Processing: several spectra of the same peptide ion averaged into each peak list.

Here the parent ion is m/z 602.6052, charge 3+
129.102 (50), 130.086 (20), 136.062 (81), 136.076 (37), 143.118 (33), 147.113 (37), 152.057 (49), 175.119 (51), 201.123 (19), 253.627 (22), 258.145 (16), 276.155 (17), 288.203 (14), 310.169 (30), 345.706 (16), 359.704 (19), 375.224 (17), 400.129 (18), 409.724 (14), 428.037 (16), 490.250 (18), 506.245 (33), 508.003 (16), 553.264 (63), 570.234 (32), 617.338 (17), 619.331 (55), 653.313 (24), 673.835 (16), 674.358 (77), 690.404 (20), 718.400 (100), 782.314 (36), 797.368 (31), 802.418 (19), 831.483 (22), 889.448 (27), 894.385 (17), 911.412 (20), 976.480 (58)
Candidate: GIM[Oxidation]HDPDLNGSYDVEK [99%]
Mods: oxidation on M3
Calculated monoisotopic mass: 1804.7938 Da
Intensity explained: 33%
Order not fixed by the main ion series: G1-D5, P6-D7, G10-S11
Assigned peaks: 129.102 = y1-H2O, 130.086 = y1-NH3, 136.076 = Imm-Y, 143.118 = a2, 147.113 = y1, 258.145 = y2-H2O, 276.155 = y2, 375.224 = y3, 400.129 = int(M[Oxidation]HD), 490.250 = y4, 570.234 = b5, 653.313 = y5, 782.314 = b7, 797.368 = y7, 894.385 = y8-NH3, 911.412 = y8

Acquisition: Derived from Escherichia coli. Fragment ions were generated by HCD.